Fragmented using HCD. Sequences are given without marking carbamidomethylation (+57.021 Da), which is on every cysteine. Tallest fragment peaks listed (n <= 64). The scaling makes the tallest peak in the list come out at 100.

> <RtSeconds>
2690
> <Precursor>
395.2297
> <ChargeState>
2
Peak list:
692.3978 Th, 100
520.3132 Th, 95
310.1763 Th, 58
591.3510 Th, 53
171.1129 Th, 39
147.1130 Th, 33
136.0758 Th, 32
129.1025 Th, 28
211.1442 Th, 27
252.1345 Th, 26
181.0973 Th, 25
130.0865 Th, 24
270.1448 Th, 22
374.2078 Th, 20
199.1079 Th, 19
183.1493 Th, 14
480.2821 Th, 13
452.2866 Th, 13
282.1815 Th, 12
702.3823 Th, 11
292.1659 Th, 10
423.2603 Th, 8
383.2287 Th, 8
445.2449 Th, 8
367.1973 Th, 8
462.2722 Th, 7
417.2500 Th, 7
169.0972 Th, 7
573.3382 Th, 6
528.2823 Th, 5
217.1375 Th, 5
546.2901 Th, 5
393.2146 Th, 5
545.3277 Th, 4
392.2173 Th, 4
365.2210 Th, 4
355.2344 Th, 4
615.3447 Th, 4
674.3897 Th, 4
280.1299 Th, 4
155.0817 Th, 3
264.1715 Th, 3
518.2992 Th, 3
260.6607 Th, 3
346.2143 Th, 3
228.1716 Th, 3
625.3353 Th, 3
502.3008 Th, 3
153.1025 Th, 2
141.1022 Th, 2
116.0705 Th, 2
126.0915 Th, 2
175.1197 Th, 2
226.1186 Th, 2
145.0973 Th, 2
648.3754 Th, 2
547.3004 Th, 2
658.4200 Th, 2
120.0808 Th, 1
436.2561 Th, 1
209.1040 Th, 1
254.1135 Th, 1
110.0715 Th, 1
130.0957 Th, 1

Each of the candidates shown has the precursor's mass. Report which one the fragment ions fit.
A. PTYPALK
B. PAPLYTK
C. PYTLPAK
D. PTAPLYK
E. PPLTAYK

D: PTAPLYK.

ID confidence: 0.99
Fragment assignments: {"y1 +K": 147.1130, "y2 +Y": 310.1763, "y3 +L": 423.2603, "y4 +P": 520.3132, "y4++": 260.6607, "y5 +A": 591.3510, "y6 +T": 692.3978, "b2 +PT": 199.1079, "b3 +A": 270.1448, "b4 +P": 367.1973, "b5 +L": 480.2821, "y1-H2O": 129.1025, "y1-NH3": 130.0865, "y2-H2O": 292.1659, "y4-H2O": 502.3008, "y6-H2O": 674.3897, "b2-H2O": 181.0973, "b3-H2O": 252.1345, "b5-H2O": 462.2722, "b6-H2O": 625.3353, "a2": 171.1129, "a5": 452.2866, "AP-CO internal": 141.1022, "AP internal": 169.0972, "PL-CO internal": 183.1493, "PL internal": 211.1442, "APL internal": 282.1815, "PLY internal": 374.2078, "TAPL internal": 383.2287, "APLY internal": 445.2449, "Y immonium": 136.0758}